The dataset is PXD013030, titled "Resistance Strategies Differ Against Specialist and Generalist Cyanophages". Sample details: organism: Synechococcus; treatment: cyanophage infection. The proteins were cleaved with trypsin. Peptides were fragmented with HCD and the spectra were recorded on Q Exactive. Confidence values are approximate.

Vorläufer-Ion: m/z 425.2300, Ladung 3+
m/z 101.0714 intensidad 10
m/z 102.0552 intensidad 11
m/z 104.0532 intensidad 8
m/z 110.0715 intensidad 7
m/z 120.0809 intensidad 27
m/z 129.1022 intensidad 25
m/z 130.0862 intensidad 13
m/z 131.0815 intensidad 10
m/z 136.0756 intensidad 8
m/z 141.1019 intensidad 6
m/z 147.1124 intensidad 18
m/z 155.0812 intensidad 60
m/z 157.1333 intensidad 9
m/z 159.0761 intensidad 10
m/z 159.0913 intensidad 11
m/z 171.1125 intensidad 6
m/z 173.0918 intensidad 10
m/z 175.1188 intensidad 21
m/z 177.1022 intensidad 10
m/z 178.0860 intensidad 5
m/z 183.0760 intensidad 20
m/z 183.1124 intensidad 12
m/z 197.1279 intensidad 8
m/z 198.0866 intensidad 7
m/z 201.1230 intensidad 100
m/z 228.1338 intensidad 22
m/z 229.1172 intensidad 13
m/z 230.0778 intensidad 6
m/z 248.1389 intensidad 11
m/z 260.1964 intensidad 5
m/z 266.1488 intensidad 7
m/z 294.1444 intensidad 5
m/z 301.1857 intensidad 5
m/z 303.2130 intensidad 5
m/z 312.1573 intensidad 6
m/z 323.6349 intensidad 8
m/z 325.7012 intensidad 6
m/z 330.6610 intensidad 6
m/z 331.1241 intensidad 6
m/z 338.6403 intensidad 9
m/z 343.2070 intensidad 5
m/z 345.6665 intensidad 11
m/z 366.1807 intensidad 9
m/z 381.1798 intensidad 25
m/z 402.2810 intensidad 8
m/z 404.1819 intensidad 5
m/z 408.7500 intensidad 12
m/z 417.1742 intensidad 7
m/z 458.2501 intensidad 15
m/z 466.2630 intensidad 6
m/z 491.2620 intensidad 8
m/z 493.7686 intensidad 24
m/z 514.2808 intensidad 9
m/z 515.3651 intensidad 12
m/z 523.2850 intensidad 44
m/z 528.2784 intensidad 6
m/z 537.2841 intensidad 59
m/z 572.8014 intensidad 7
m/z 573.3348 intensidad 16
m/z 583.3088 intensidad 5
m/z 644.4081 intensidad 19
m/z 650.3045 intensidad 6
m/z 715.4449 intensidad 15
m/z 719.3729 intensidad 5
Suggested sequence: DLGGDTAELVKR
Confidence: 99%
Modifications: none
Error: +0.6 ppm
Explained intensity: 35%
Bonds covered: 9 of 11
Measured neutral mass: 1272.668 Da
Fragment assignments:
m/z 101.0714 intensidad 10 = unknown
m/z 102.0552 intensidad 11 = immonium E
m/z 104.0532 intensidad 8 = unknown
m/z 110.0715 intensidad 7 = unknown
m/z 120.0809 intensidad 27 = unknown
m/z 129.1022 intensidad 25 = unknown
m/z 130.0862 intensidad 13 = unknown
m/z 131.0815 intensidad 10 = unknown
m/z 136.0756 intensidad 8 = unknown
m/z 141.1019 intensidad 6 = unknown
m/z 147.1124 intensidad 18 = unknown
m/z 155.0812 intensidad 60 = unknown
m/z 157.1333 intensidad 9 = unknown
m/z 159.0761 intensidad 10 = unknown
m/z 159.0913 intensidad 11 = unknown
m/z 171.1125 intensidad 6 = unknown
m/z 173.0918 intensidad 10 = unknown
m/z 175.1188 intensidad 21 = y1
m/z 177.1022 intensidad 10 = unknown
m/z 178.0860 intensidad 5 = unknown
m/z 183.0760 intensidad 20 = unknown
m/z 183.1124 intensidad 12 = unknown
m/z 197.1279 intensidad 8 = unknown
m/z 198.0866 intensidad 7 = unknown
m/z 201.1230 intensidad 100 = a2
m/z 228.1338 intensidad 22 = internal LGG
m/z 229.1172 intensidad 13 = b2
m/z 230.0778 intensidad 6 = internal GGD
m/z 248.1389 intensidad 11 = unknown
m/z 260.1964 intensidad 5 = unknown
m/z 266.1488 intensidad 7 = unknown
m/z 294.1444 intensidad 5 = unknown
m/z 301.1857 intensidad 5 = unknown
m/z 303.2130 intensidad 5 = y2
m/z 312.1573 intensidad 6 = unknown
m/z 323.6349 intensidad 8 = unknown
m/z 325.7012 intensidad 6 = unknown
m/z 330.6610 intensidad 6 = unknown
m/z 331.1241 intensidad 6 = internal GGDT
m/z 338.6403 intensidad 9 = unknown
m/z 343.2070 intensidad 5 = unknown
m/z 345.6665 intensidad 11 = unknown
m/z 366.1807 intensidad 9 = unknown
m/z 381.1798 intensidad 25 = unknown
m/z 402.2810 intensidad 8 = y3
m/z 404.1819 intensidad 5 = unknown
m/z 408.7500 intensidad 12 = y7++
m/z 417.1742 intensidad 7 = unknown
m/z 458.2501 intensidad 15 = unknown
m/z 466.2630 intensidad 6 = y8++
m/z 491.2620 intensidad 8 = unknown
m/z 493.7686 intensidad 24 = unknown
m/z 514.2808 intensidad 9 = y10-H2O++
m/z 515.3651 intensidad 12 = y4
m/z 523.2850 intensidad 44 = y10++
m/z 528.2784 intensidad 6 = unknown
m/z 537.2841 intensidad 59 = unknown
m/z 572.8014 intensidad 7 = unknown
m/z 573.3348 intensidad 16 = unknown
m/z 583.3088 intensidad 5 = unknown
m/z 644.4081 intensidad 19 = y5
m/z 650.3045 intensidad 6 = unknown
m/z 715.4449 intensidad 15 = y6
m/z 719.3729 intensidad 5 = unknown